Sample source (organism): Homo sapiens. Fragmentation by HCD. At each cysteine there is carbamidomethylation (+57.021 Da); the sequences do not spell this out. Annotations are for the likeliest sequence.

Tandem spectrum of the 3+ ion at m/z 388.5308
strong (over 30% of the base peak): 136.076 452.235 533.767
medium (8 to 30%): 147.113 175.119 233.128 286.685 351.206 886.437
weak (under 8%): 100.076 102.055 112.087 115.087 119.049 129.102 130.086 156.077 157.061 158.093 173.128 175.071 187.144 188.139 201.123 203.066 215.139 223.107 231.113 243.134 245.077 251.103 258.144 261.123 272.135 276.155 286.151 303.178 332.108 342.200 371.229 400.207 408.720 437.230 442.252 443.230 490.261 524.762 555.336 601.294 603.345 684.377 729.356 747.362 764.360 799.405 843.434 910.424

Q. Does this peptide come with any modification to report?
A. No reportable modification.

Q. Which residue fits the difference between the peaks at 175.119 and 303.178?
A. For a gap of 128.059, the match is glutamine (Q), with residue mass 128.059.

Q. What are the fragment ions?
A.
102.055 immonium E
112.087 immonium R-NH3
136.076 immonium Y
158.093 y(1)-NH3+
175.071 internal SD-CO
175.119 y(1)+
203.066 internal SD
215.139 internal EL-CO
223.107 internal YS-CO
233.128 a(2)+
243.134 internal EL
245.077 internal DE
251.103 internal YS
261.123 b(2)+
286.151 y(2)-NH3+
286.685 y(4)++
303.178 y(2)+
332.108 internal SDE
342.200 y(5)-H2O++
351.206 y(5)++
400.207 y(6)-NH3++
408.720 y(6)++
442.252 y(3)-NH3+
443.230 y(7)-H2O++
452.235 y(7)++
524.762 y(8)-H2O++
533.767 y(8)++
555.336 y(4)-NH3+
684.377 y(5)-NH3+
799.405 y(6)-NH3+
886.437 y(7)-NH3+

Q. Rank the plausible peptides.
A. PYSDELRQR
How sure: confident

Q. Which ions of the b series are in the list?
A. b2.

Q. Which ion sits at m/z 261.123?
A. The peak at m/z 261.123 is b(2)+: the first 2 residues (PY), charge 1+.

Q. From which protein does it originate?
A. Apolipoprotein A-I (APOA1, P02647), residues 189 to 197.

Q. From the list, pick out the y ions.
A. y1, y2, y4, y5, y6, y7 and y8.